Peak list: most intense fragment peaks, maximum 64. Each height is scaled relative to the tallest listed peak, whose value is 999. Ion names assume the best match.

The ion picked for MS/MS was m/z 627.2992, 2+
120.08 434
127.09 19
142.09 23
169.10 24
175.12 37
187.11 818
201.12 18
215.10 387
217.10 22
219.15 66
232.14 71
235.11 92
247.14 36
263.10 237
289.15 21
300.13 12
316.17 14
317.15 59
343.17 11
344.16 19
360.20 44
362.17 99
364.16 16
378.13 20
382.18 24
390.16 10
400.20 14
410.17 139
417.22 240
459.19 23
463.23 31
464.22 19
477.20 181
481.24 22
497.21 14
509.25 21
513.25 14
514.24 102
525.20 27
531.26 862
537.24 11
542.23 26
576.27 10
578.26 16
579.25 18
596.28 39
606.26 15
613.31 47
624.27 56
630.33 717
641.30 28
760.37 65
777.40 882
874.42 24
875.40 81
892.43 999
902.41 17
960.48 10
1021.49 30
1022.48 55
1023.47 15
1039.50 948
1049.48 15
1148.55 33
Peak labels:
- 120.08: F immonium
- 175.12: y1
- 187.11: a2
- 215.10: b2
- 219.15: int. VF-CO
- 232.14: y2
- 235.11: int. FD-CO
- 247.14: int. VF
- 263.10: int. FD
- 300.13: int. NGQ
- 343.17: y3-NH3
- 344.16: b3-H2O
- 360.20: y3
- 362.17: b3
- 400.20: y4-NH3
- 410.17: int. FDF
- 417.22: y4
- 459.19: b4-H2O
- 477.20: b4
- 514.24: y5-NH3
- 531.26: y5
- 596.28: a5
- 606.26: b5-H2O
- 613.31: y6-NH3
- 624.27: b5
- 630.33: y6
- 760.37: y7-NH3
- 777.40: y7
- 874.42: y8-H2O
- 875.40: y8-NH3
- 892.43: y8
- 1021.49: y9-H2O
- 1039.50: y9
Best candidate: DVFDFVNGQGR
ID confidence: near certain
Elemental formula: C55H80N16O18 | Cleavages seen: 9 of 10 | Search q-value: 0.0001 | Species: Trichoplusia ni | Observed mass: 1252.584 Da | Order not fixed by the main ion series: D1-V2

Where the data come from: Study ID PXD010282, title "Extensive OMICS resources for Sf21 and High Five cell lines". Organisms in this study: Spodoptera frugiperda and Trichoplusia ni. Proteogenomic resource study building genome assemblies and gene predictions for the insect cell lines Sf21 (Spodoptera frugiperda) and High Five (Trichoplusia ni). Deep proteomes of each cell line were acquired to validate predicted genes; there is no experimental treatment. Sample conditions: strain: High Five; material: cells; extract: tryptic peptides, high pH reversed-phase prefractionated; method: MaxQuant Andromeda peak list, HCD FTMS. The digestion used trypsin. Fragment m/z values are singly charged equivalents where a charge could be assigned, and as recorded otherwise.